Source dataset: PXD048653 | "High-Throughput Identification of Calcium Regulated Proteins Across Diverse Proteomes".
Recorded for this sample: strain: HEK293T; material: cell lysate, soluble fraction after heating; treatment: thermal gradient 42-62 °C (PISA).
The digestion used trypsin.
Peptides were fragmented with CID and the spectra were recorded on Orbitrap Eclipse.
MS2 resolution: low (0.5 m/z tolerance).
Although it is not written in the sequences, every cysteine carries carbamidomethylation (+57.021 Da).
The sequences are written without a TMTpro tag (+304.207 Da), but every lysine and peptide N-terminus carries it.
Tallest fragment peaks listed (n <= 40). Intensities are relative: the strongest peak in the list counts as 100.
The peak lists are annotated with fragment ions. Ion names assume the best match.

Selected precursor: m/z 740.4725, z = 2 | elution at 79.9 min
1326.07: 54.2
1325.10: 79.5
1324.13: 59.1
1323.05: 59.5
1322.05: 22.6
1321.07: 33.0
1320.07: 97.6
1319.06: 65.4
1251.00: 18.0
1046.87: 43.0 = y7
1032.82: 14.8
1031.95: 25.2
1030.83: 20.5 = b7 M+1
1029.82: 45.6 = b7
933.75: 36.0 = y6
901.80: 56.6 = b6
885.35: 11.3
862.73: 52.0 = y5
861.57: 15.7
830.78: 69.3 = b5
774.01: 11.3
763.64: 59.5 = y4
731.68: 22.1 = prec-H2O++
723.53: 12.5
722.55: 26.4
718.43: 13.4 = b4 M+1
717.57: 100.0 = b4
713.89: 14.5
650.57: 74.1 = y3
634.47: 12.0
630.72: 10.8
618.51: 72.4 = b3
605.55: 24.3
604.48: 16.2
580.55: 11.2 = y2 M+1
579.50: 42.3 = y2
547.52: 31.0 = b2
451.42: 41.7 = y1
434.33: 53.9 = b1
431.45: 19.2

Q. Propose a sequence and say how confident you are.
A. ELAVLAQK
Confidence: 99%

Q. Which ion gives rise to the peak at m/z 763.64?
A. The annotation at m/z 763.64 is y4, which stands for the last 4 residues (LAQK), charge 1+.

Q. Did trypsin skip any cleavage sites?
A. No missed sites.

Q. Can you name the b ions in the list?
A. b1, b2, b3, b4, b5, b6 and b7.

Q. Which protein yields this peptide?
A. Arsenite methyltransferase (AS3MT, Q9HBK9), residues 215 to 222.